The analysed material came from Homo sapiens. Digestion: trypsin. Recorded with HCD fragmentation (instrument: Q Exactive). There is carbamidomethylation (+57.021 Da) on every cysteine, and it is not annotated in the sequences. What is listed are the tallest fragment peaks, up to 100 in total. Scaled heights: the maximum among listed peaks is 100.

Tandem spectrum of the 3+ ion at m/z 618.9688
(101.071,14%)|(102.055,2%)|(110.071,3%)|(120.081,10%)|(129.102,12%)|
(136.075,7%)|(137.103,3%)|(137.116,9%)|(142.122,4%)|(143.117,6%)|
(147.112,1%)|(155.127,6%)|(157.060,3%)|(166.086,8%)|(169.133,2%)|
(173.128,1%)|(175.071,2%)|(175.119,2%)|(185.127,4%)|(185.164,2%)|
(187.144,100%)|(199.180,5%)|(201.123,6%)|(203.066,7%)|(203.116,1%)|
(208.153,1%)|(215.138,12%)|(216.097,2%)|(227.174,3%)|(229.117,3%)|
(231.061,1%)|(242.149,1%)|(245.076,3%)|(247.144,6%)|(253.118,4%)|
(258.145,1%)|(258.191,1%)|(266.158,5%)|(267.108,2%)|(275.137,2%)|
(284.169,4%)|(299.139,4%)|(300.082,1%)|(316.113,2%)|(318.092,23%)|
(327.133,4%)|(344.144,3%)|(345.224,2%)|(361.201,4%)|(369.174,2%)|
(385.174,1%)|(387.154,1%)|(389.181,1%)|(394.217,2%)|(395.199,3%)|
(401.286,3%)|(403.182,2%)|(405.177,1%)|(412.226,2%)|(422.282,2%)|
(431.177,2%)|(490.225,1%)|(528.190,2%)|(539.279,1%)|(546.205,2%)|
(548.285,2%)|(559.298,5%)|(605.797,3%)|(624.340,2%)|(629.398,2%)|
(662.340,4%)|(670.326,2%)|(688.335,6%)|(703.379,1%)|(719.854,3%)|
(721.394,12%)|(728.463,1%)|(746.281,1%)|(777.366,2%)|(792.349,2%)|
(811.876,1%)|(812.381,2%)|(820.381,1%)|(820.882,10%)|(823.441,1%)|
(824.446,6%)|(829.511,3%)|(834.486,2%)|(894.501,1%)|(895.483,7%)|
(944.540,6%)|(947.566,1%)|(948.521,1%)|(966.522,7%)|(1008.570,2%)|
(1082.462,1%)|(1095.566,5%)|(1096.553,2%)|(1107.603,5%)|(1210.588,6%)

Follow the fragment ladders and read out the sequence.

The precursor's neutral mass is 1853.885 Da, given m/z 618.9688 and charge 3+.

y ladder as read from the C-terminus, with water plus a proton (19.018) as the base:
y1 155.127: +136.109 = K(+8.01)
y2 284.169: +129.042 = E
y3 412.226: +128.057 = Q
y4 559.298: +147.072 = F
y5 688.335: +129.037 = E
y6 824.446: +136.111 = K(+8.01)
y7 895.483: +71.037 = A
y8 966.522: +71.039 = A
y9 1095.566: +129.044 = E
y10 1210.588: +115.022 = D
What is left from the last y ion to MH+: 644.30 = a gap, left open

Combined: [644.30 Da]DEAAK[Label:13C(6)15N(2)]EFQEK[Label:13C(6)15N(2)]. These steps give only the mass of each gap.

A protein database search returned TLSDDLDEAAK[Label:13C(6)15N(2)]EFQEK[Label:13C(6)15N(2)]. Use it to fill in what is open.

TLSDDL weighs 644.302, for the gap of 644.30.
Whole peptide: calculated 1853.887 Da, measured 1853.885.

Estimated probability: 99%
Peaks accounted for: 187.144 is a(2), 318.092 is SDD internal, 101.071 is immonium Q, 215.138 is b(2), 120.081 is immonium F, 820.882 is y(14)++, 137.116 is y(1)-H2O, 895.483 is y(7), 203.066 is SD internal, 966.522 is y(8), 824.446 is y(6), 155.127 is y(1), 201.123 is LS internal, 1210.588 is y(10), 688.335 is y(5), 559.298 is y(4), 266.158 is y(2)-H2O, 1095.566 is y(9), 662.340 is y(11)++, 284.169 is y(2), 344.144 is DDL internal, 245.076 is DE internal, 719.854 is y(12)++, 229.117 is DL internal, 395.199 is y(3)-NH3, 605.797 is y(10)++, 777.366 is y(13)++, 548.285 is y(9)++, 175.071 is SD-CO internal, 394.217 is y(3)-H2O, 431.177 is LSDD internal, 102.055 is immonium E, 670.326 is y(5)-H2O, 316.113 is DEA internal, 412.226 is y(3), 812.381 is y(14)-H2O++ 13C, 173.128 is LS-CO internal, 231.061 is DD internal, 539.279 is y(9)-H2O++, 208.153 is AK[Label:13C(6)15N(2)] internal, 300.082 is SDD-H2O internal, 405.177 is EFQ internal, 811.876 is y(14)-H2O++